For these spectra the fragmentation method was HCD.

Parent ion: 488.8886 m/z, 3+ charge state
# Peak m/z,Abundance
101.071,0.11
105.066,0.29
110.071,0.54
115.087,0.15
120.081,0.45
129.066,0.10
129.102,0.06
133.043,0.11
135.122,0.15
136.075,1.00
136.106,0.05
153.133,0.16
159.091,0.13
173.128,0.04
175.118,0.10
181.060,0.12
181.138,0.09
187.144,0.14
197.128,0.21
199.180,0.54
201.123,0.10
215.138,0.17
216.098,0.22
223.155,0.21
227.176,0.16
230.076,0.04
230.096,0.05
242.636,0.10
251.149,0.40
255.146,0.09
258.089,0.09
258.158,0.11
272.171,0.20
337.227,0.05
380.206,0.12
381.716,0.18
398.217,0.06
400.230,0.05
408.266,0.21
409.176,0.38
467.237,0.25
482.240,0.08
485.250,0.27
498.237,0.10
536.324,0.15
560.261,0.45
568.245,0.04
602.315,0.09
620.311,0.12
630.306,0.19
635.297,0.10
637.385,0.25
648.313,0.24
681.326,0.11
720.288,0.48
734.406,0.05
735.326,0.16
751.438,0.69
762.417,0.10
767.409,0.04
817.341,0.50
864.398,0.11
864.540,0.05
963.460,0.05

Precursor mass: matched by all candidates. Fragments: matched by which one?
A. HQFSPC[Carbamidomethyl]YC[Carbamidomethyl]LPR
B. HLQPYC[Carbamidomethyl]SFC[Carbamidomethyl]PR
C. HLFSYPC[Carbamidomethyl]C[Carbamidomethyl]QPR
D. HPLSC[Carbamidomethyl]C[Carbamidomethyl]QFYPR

C; HLFSYPC[Carbamidomethyl]C[Carbamidomethyl]QPR.

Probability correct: 99%
Annotated peaks:
* 175.118 = y1
* 272.171 = y2
* 400.230 = y3
* 560.261 = y4
* 720.288 = y5
* 817.341 = y6
* 409.176 = y6²⁺
* 251.149 = b2
* 398.217 = b3
* 485.250 = b4
* 648.313 = b5
* 255.146 = y2-NH3
* 380.206 = b3-H2O
* 467.237 = b4-H2O
* 630.306 = b5-H2O
* 223.155 = a2
* 230.096 = int. PC[Carbamidomethyl]-CO
* 258.089 = int. PC[Carbamidomethyl]
* 101.071 = immonium Q
* 110.071 = immonium H
* 120.081 = immonium F
* 133.043 = immonium C(cam)
* 136.075 = immonium Y